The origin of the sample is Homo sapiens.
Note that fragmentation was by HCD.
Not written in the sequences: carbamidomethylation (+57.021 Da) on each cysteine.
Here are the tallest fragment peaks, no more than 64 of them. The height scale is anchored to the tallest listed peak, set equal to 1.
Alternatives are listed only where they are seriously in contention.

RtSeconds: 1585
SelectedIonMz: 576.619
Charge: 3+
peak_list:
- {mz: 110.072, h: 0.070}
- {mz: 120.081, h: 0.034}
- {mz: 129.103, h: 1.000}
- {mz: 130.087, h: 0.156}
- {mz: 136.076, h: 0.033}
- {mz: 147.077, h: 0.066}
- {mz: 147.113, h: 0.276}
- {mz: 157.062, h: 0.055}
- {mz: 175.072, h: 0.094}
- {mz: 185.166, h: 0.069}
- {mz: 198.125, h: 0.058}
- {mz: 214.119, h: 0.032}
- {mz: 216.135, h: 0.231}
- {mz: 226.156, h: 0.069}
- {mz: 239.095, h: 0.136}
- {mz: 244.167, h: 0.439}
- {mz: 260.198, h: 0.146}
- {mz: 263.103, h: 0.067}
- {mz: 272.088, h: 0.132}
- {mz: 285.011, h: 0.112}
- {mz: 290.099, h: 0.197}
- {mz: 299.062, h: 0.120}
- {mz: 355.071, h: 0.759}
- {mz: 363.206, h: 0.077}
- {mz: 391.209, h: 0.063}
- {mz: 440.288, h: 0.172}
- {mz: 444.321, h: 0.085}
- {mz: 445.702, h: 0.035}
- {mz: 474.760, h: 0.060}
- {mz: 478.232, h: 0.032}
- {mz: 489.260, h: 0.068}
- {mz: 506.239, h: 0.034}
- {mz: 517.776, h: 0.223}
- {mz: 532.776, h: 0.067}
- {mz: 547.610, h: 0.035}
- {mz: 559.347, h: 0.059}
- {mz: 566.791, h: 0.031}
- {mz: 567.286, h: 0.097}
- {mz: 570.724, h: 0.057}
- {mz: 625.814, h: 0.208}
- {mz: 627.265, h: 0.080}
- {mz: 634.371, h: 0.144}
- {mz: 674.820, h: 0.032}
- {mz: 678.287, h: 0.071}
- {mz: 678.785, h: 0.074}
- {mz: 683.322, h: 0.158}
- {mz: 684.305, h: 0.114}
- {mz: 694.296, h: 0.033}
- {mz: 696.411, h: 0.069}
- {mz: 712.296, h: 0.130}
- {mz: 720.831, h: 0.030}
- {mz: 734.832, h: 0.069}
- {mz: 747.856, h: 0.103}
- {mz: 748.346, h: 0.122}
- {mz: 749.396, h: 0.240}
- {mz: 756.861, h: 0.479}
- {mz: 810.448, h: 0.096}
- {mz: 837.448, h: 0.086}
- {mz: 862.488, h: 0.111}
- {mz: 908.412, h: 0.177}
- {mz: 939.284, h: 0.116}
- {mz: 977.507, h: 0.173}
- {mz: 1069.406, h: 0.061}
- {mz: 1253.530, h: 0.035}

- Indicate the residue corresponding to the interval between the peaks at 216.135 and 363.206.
  For a gap of 147.071, the match is phenylalanine (F), with residue mass 147.068.

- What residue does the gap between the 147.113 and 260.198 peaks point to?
  Gap 113.085: leucine or isoleucine (L/I), residue mass 113.084.

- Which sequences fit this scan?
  {"SKFDTN[+0.9840]SHNHDALLK": "99%"}

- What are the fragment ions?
  y1 (147.113); y2 (260.198); y4 (444.321); y5 (559.347); y6 (696.411); y7 (810.448); y9++ (517.776); y11++ (625.814); y12++ (683.322); y13++ (756.861); y14+++ (547.610); b2 (216.135); b3 (363.206); b4 (478.232); b12++ (678.287); b13++ (734.832); y1-H2O (129.103); y1-NH3 (130.087); y12-NH3++ (674.820); y13-H2O++ (747.856); y13-NH3++ (748.346); b2-H2O (198.125); imm H (110.072); imm F (120.081); b12++ M+1 (678.785)